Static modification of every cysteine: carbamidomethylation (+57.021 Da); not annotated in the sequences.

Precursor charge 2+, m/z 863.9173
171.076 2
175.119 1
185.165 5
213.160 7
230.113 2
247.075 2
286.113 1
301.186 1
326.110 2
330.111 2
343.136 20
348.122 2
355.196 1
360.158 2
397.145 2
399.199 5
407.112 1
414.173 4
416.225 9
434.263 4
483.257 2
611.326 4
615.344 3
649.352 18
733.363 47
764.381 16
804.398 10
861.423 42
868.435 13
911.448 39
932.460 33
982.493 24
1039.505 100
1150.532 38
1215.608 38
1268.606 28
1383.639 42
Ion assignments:
434.26  y4
649.35  y6
764.38  y7
911.45  y8
982.49  y9
1039.51  y10
1268.61  y12
1383.64  y13
213.16  b2
1150.53  y11-NH3
185.17  a2
230.11  int(TQ)
247.08  int(MD)
330.11  int(MDT-H2O)
348.12  int(MDT)
360.16  int(LMD)
Candidate: VLMDTQGAFDSQSTVK
Est. probability: 99%
Precursor mass error: -2.5 ppm | Matched intensity: 58% | Cleavages seen: 9 of 15 | Protein match: Atlastin-3 (ATL3, Q6DD88) | Specificity: one end was not made by the enzyme

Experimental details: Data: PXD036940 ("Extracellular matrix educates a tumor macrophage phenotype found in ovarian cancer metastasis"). Sample from Homo sapiens. The sample: clinical group: ovarian cancer metastasis; extract: ECM enrichment, urea solubilization, trypsin digest. Enzyme used for proteolysis: trypsin. Instrument used: Q Exactive.